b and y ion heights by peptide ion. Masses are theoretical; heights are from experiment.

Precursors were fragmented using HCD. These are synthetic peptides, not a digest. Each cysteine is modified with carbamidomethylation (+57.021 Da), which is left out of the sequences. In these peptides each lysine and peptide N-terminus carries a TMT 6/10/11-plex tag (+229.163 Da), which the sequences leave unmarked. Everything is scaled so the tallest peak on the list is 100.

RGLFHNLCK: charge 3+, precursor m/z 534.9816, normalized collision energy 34
536.306 (100.0) = y2
376.276 (74.0) = y1
477.777 (40.0) = b6^2+
703.445 (31.0) = b4
420.756 (30.0) = b5^2+
763.433 (27.0) = y4
649.390 (26.0) = y3
840.504 (12.0) = b5
556.377 (9.0) = b3
352.226 (8.0) = b4^2+
386.271 (7.0) = b1
534.319 (6.0) = b7^2+
450.750 (5.0) = y5^2+
325.199 (4.0) = y3^2+
954.547 (4.0) = b6
222.150 (3.0) = b2^2+

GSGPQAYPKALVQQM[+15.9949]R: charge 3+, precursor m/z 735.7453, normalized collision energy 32
727.394 (100.0) = b6
708.406 (80.0) = b10^2+
764.948 (60.0) = b11^2+
814.482 (60.0) = b12^2+
890.457 (60.0) = b7
175.119 (40.0) = y1
431.245 (40.0) = b3
656.357 (40.0) = b5
658.390 (40.0) = y9^2+
672.887 (40.0) = b9^2+
878.512 (40.0) = b13^2+
942.541 (20.0) = b14^2+

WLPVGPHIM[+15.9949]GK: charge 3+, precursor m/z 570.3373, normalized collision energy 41
529.334 (100.0) = b2
782.476 (82.0) = b5
416.250 (40.0) = b1
433.297 (34.0) = y2
725.455 (25.0) = b4
376.276 (19.0) = y1
508.798 (19.0) = b7^2+
580.333 (12.0) = y3
626.386 (7.0) = b3
693.417 (5.0) = y4
415.741 (3.0) = y5^2+
492.779 (3.0) = y7^2+
590.839 (3.0) = y9^2+
464.268 (2.0) = y6^2+
830.476 (2.0) = y5
1016.588 (2.0) = b7

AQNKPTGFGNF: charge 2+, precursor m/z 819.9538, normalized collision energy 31
737.414 (100.0) = b10^2+
651.882 (66.0) = b8^2+
680.393 (47.0) = b9^2+
900.567 (40.0) = b4
578.348 (39.0) = b7^2+
549.837 (34.0) = b6^2+
739.341 (33.0) = y7
301.207 (31.0) = b1
429.266 (22.0) = b2
543.309 (20.0) = b3
1096.599 (12.0) = y8
1338.700 (12.0) = y10
1210.642 (10.0) = y9
1098.667 (5.0) = b6
1155.689 (5.0) = b7
280.129 (4.0) = y2
499.313 (4.0) = b5^2+
1302.757 (3.0) = b8
1359.779 (3.0) = b9
166.086 (2.0) = y1
541.241 (2.0) = y5
337.151 (1.0) = y3
484.219 (1.0) = y4
642.288 (1.0) = y6

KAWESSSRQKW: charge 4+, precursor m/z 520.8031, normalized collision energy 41
487.297 (100.0) = b4^2+
562.355 (63.9) = y2
554.309 (62.3) = y7^2+
530.813 (60.6) = b5^2+
574.329 (60.6) = b6^2+
690.414 (54.1) = y3
747.389 (42.6) = y10^2+
422.776 (37.7) = b3^2+
464.266 (36.1) = b8^3+
618.830 (34.4) = y8^2+
329.736 (29.5) = b2^2+
617.845 (29.5) = b7^2+
294.218 (26.2) = b1^2+
711.870 (26.2) = y9^2+
695.896 (21.3) = b8^2+
1107.611 (16.4) = y7
205.097 (14.8) = y1
759.925 (14.8) = b9^2+
1493.770 (13.1) = y10

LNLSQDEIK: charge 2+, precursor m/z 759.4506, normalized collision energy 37
376.276 (100.0) = y1
457.297 (100.0) = b2
343.254 (69.0) = b1
618.402 (67.0) = y3
900.499 (65.0) = b6
489.360 (49.0) = y2
570.381 (42.0) = b3
948.520 (41.0) = y6
1029.541 (41.0) = b7
657.413 (31.0) = b4
733.429 (27.0) = y4
1175.647 (24.0) = y8
1142.625 (16.0) = b8
861.488 (15.0) = y5
785.472 (14.0) = b5
1061.604 (13.0) = y7

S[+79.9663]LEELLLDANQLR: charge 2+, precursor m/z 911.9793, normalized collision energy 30
601.342 (100.0) = y5
397.169 (30.0) = b1
829.453 (25.0) = y7
942.537 (25.0) = y8
716.369 (24.0) = y6
1222.617 (23.0) = b8
881.422 (22.0) = b5
768.338 (20.0) = b4
175.119 (19.0) = y1
639.295 (19.0) = b3
994.506 (18.0) = b6
1055.621 (17.0) = y9
1426.790 (15.0) = y12
1184.663 (12.0) = y10
1313.706 (11.0) = y11
1107.590 (9.0) = b7
530.305 (7.0) = y4
288.203 (5.0) = y2
416.262 (5.0) = y3
510.253 (3.0) = b2
1648.840 (3.0) = b12
1293.654 (2.0) = b9
1407.697 (2.0) = b10

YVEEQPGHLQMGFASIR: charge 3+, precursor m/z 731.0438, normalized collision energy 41
621.345 (100.0) = b3
750.387 (96.0) = b4
878.446 (86.0) = b5
393.234 (70.0) = b1
175.119 (63.0) = y1
492.302 (63.0) = b2
909.461 (52.0) = y8
1022.545 (46.0) = y9
1032.520 (40.0) = b7
781.403 (36.0) = y7
650.362 (33.0) = y6
593.341 (22.0) = y5
446.272 (11.0) = y4
585.293 (11.0) = b8^2+
1216.625 (10.0) = y11
288.203 (8.0) = y2
1313.678 (8.0) = y12
975.498 (7.0) = b6
1159.604 (7.0) = y10
375.235 (6.0) = y3
580.306 (4.0) = y10^2+
641.835 (4.0) = b9^2+
721.372 (4.0) = y13^2+
705.864 (3.0) = b10^2+
771.385 (3.0) = b11^2+

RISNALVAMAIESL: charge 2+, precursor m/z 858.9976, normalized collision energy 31
628.871 (100.0) = b10^2+
527.832 (49.0) = b8^2+
593.352 (49.0) = b9^2+
749.934 (37.0) = b12^2+
685.413 (31.0) = b11^2+
492.314 (17.0) = b7^2+
793.450 (16.0) = b13^2+
1256.735 (16.0) = b10
1054.657 (14.0) = b8
983.620 (12.0) = b7
219.134 (10.0) = y2
132.102 (8.0) = y1
1185.698 (8.0) = b9
884.552 (5.0) = b6
348.177 (4.0) = y3

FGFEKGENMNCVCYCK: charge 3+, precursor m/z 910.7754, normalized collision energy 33
859.400 (100.0) = y4
376.276 (82.0) = y1
684.372 (59.0) = b8^2+
806.913 (52.0) = b10^2+
536.306 (50.0) = y2
699.370 (48.0) = y3
886.929 (47.0) = b11^2+
627.350 (32.0) = b7^2+
749.892 (29.0) = b9^2+
377.239 (27.0) = b1
936.463 (24.0) = b12^2+
958.469 (24.0) = y5
534.318 (22.0) = b5^2+
710.371 (22.0) = b4
581.328 (15.0) = b3
1118.499 (14.0) = y6
1177.544 (14.0) = y15^2+
1232.542 (13.0) = y7
434.260 (12.0) = b2
1010.977 (10.0) = y12^2+
1016.478 (10.0) = b13^2+
562.829 (7.0) = b6^2+

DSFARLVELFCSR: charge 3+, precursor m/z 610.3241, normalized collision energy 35
574.319 (100.0) = b8^2+
742.888 (97.0) = y12^2+
403.722 (75.0) = b5^2+
630.861 (74.0) = b9^2+
682.334 (73.0) = y5
579.298 (72.0) = b3
811.377 (64.0) = y6
704.395 (60.0) = b10^2+
345.197 (52.0) = b1
175.119 (51.0) = y1
910.445 (46.0) = y7
1023.529 (39.0) = y8
569.250 (31.0) = y4
509.798 (23.0) = b7^2+
650.335 (23.0) = b4
262.151 (21.0) = y2
827.927 (18.0) = b12^2+
432.229 (17.0) = b2
784.411 (16.0) = b11^2+

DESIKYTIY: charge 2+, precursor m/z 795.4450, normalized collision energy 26
704.908 (100.0) = b8^2+
648.366 (57.0) = b7^2+
597.842 (19.0) = b6^2+
516.310 (13.0) = b5^2+
345.197 (8.0) = b1
474.240 (8.0) = b2
1116.650 (7.0) = y7
916.534 (6.0) = y5
674.356 (5.0) = b4
1245.693 (5.0) = y8
561.272 (3.0) = b3
1029.618 (2.0) = y6
1031.614 (1.0) = b5
1194.677 (1.0) = b6

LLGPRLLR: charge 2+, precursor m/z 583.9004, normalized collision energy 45
175.119 (100.0) = y1
343.254 (90.0) = b1
456.338 (57.0) = b2
513.360 (57.0) = b3
383.760 (37.0) = b5^2+
401.287 (13.0) = y3
288.203 (10.0) = y2
766.514 (9.0) = b5
711.462 (6.0) = y6
824.547 (6.0) = y7
654.441 (5.0) = y5
412.777 (4.0) = y7^2+
440.303 (3.0) = b6^2+
496.845 (3.0) = b7^2+
879.598 (3.0) = b6
327.724 (2.0) = y5^2+